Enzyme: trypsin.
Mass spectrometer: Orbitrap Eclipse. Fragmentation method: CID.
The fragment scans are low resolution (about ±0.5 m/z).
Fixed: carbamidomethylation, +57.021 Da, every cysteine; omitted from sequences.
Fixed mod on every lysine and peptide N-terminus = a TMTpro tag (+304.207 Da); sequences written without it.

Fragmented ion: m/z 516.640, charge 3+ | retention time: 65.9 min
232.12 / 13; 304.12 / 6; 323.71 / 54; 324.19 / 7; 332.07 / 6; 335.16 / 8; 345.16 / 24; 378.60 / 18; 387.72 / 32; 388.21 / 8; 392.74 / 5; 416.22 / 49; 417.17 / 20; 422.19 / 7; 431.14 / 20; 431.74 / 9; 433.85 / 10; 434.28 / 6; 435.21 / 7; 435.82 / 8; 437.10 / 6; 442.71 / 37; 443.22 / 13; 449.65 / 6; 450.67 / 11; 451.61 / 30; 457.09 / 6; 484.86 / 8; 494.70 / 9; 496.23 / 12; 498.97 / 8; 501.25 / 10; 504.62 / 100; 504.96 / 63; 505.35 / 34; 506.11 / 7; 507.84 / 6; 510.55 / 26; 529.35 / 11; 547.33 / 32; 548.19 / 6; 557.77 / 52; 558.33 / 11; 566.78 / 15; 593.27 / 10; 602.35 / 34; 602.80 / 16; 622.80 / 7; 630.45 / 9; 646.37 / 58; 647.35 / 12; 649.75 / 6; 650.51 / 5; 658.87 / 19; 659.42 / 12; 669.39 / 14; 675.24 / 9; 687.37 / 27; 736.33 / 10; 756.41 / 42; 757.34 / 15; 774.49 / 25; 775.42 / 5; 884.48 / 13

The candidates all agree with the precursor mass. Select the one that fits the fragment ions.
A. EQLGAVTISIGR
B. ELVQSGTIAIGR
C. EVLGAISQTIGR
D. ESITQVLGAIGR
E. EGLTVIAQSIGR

Best fit: B
Ion types: b and y; matched: 8 for A, 14 for B, 9 for C, 5 for D and 6 for E.

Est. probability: 0.99
Peak labels: y2 (232.12), y3 (345.16), y8²⁺ (387.72), y4 (416.22), b1 (434.28), y9²⁺ (451.61), y10²⁺ or b7-H2O²⁺ (501.25), y5 (529.35), b2 (547.33), b2 iso1 (548.19), y11²⁺ (557.77), b8²⁺ (566.78), b9-H2O²⁺ (593.27), b9²⁺ (602.35), y6 (630.45), b3 (646.37), b3 iso1 (647.35), b10²⁺ (658.87), y7-H2O (669.39), y7 or b11²⁺ (687.37), b4-H2O (756.41), b4-H2O iso1 (757.34), y8 or b4 (774.49), y9-H2O (884.48)